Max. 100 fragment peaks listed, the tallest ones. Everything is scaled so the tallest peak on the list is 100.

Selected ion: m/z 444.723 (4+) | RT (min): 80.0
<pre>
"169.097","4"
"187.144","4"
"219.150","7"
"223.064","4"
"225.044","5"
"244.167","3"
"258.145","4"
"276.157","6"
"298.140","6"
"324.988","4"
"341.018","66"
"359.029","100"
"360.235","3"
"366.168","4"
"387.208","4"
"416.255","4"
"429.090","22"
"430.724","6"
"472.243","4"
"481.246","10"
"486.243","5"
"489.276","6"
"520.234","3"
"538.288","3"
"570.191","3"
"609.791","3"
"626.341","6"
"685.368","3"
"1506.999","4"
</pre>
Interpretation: FVEYYLTSFHEGRK (prob. 90%)
Modifications: none
Chemical formula: C84H118N20O23
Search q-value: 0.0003
Matched peaks: y3 +GRK at 360.24 | y4 +E at 489.28 | y5 +H at 626.34 | y6^2 +F at 387.21 | y7^2 +S at 430.72 | y8^2 +T at 481.25 | y4-17 at 472.24 | a2 at 219.15

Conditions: Sample organism: Mus musculus. The proteins had been digested by trypsin. MS instrument: Orbitrap Exploris 480 | fragmentation: HCD.